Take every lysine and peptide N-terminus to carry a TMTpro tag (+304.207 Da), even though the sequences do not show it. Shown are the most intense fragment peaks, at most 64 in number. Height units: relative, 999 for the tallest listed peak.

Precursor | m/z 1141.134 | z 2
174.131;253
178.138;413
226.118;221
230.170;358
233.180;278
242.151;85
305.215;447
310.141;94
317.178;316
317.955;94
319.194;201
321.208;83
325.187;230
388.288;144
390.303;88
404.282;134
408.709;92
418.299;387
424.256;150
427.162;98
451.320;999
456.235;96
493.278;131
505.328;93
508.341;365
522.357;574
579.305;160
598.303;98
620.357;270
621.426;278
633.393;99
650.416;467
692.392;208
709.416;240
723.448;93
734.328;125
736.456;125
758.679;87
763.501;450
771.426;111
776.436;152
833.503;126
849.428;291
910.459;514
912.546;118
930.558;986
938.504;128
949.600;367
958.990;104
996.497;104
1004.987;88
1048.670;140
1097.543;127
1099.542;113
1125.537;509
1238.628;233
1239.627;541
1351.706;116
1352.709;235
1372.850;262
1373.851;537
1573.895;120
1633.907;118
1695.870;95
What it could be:
1) LSDNDFEILPPDIGK [very strong]
Formula: C91[13C]14H167N19[15N]4O32
Backbone bonds with an ion: 13 of 14
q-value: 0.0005
Protein: Ras suppressor protein 1 (Rsu1, Q01730)
Position in protein: 141-155
Protein's organism: Mus musculus
Neutral mass: 2280.253 Da
Cleavage: one end was not made by the enzyme
Fragment annotation:
* 451.320 = y1
* 508.341 = y2
* 621.426 = y3
* 736.456 = y4
* 833.503 = y5
* 930.558 = y6
* 418.299 = b1
* 505.328 = b2
* 620.357 = b3
* 849.428 = b5
* 996.497 = b6
* 1125.537 = b7
* 1238.628 = b8
* 1351.706 = b9
* 912.546 = y6-H2O
* 390.303 = a1
* 1097.543 = a7
* 310.141 = PPD internal
* 305.215 = cleaved tag

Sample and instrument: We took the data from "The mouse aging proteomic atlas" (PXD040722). In terms of species, the sample is from Mus musculus. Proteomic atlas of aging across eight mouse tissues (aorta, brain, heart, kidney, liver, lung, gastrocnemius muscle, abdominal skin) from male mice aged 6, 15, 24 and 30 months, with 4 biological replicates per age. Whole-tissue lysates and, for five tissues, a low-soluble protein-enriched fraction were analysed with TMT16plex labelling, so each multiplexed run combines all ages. Recorded for this sample: strain: C57BL/6J; genotype: wild type; mixed in run: ages 6, 15, 24 and 30 months. Enzyme used for proteolysis: trypsin. For these measurements the instrument was Orbitrap Fusion Lumos.